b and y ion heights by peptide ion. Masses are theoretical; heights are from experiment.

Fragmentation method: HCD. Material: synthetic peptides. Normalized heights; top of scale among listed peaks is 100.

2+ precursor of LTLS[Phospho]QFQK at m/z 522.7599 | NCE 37
(147.113;100) <y1+>, (215.139;47) <b2+>, (275.171;27) <y2+>, (422.240;30) <y3+>, (550.298;18) <y4+>, (717.297;15) <y5+>

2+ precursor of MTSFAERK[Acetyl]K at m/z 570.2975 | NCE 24
(147.113;8) <y1+>, (233.095;37) <b2+>, (317.218;4) <y2+>, (320.127;5) <b3+>, (337.203;1) <y5++>, (410.737;10) <y6++>, (454.253;100) <y7++>, (467.196;2) <b4+>, (473.319;19) <y3+>, (497.245;5) <b8++>,
(504.777;57) <y8++>, (602.362;19) <y4+>, (667.276;4) <b6+>, (673.399;40) <y5+>, (820.468;23) <y6+>, (823.377;5) <b7+>, (907.500;67) <y7+>, (993.482;13) <b8+>, (1008.547;19) <y8+>

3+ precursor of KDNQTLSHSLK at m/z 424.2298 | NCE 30
(147.113;40) <y1+>, (242.648;15) <y4++>, (244.129;3) <b2+>, (260.197;3) <y2+>, (286.164;13) <y5++>, (294.143;3) <b5++>, (342.706;7) <y6++>, (347.229;37) <y3+>, (358.172;14) <b3+>, (462.730;3) <b8++>,
(484.288;26) <y4+>, (486.231;12) <b4+>, (506.246;11) <b9++>, (514.280;2) <y9++>, (562.788;6) <b10++>, (571.320;100) <y5+>, (571.794;18) <y10++>, (587.278;27) <b5+>, (684.404;33) <y6+>, (700.362;8) <b6+>,
(785.452;23) <y7+>, (787.394;6) <b7+>

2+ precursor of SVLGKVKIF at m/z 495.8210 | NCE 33
(166.086;35) <y1+>, (187.108;100) <b2+>, (279.170;15) <y2+>, (300.192;8) <b3+>, (317.718;5) <y5++>, (346.229;12) <y6++>, (357.213;5) <b4+>, (402.771;69) <y7++>, (407.265;42) <y3+>, (413.281;25) <b8++>,
(452.305;9) <y8++>, (485.308;9) <b5+>, (506.334;17) <y4+>, (584.377;25) <b6+>, (634.429;11) <y5+>, (691.450;69) <y6+>, (712.472;13) <b7+>, (804.534;71) <y7+>, (825.556;11) <b8+>

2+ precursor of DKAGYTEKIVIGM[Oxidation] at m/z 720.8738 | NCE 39
(166.053;66) <y1+>, (223.075;100) <y2+>, (244.129;32) <b2+>, (315.166;26) <b3+>, (336.159;20) <y3+>, (372.188;7) <b4+>, (435.227;4) <y4+>, (447.222;1) <b8++>, (503.764;5) <b9++>, (535.251;11) <b5+>,
(636.299;5) <b6+>, (676.406;4) <y6+>, (765.341;11) <b7+>, (805.449;2) <y7+>, (893.436;18) <b8+>, (906.496;2) <y8+>, (1006.520;10) <b9+>, (1105.589;9) <b10+>, (1218.673;1) <b11+>